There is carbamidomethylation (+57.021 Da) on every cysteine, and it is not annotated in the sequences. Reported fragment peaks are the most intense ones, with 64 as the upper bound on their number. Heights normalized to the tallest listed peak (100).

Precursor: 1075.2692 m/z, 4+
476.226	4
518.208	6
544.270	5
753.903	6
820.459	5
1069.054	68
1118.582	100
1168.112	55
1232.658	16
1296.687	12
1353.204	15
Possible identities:
* EAEDWFNTQTEELNQQVVSSSEQLQSYQAEIIELRR (low)
Peak labels:
1069.054: y18++
1118.582: y19++
1168.112: y20++
1353.204: y23++

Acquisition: Taxonomy: Arabidopsis thaliana. enzyme=trypsin. Spectra from Q Exactive.